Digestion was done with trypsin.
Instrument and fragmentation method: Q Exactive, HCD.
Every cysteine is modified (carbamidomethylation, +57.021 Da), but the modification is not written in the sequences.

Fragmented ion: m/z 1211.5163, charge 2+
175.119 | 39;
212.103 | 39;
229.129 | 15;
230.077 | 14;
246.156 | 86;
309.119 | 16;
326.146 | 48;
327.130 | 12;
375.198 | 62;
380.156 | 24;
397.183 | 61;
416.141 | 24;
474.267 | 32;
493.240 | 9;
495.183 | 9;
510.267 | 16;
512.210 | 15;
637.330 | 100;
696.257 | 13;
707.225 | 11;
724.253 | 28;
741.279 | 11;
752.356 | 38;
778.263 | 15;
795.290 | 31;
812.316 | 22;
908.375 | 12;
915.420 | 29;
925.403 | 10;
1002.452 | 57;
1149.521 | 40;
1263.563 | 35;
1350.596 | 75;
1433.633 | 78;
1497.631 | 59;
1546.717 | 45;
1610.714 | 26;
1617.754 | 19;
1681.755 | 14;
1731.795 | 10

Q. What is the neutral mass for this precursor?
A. 2421.018 Da [(m/z − 1.00728) × 2].

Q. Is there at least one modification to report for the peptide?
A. Yes, record oxidation on M10.

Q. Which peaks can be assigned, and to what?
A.
mz,ion
175.12,y1
212.10,internal PN
229.13,y2-NH3
230.08,internal DN
246.16,y2
326.15,internal PNN
327.13,internal NDP
375.20,y3
397.18,internal PNNA
416.14,b4
474.27,y4
495.18,b5-H2O
510.27,internal PNNAI
512.21,internal NFSY
637.33,y5
724.25,b7-NH3
741.28,b7
752.36,y6
795.29,b8-NH3
812.32,b8
908.38,b9-NH3
915.42,y7
925.40,b9
1002.45,y8
1149.52,y9
1263.56,y10
1350.60,y11
1433.63,y12-CH4SO
1497.63,y12
1546.72,y13-CH4SO
1610.71,y13
1617.75,y14-CH4SO
1681.76,y14
1731.80,y15-CH4SO

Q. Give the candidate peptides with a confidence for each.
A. {"ADNDPNNAIM(+15.99)SNFSYDYVEAR": 0.99}

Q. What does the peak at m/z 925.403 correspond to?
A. m/z 925.403 is b9: the first 9 residues (ADNDPNNAI), charge 1+.

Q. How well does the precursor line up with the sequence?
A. The error is +0.1 ppm relative to the theoretical m/z of 1211.5162.

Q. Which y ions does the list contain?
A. y1, y2, y3, y4, y5, y6, y7, y8, y9, y10, y11, y12, y13 and y14.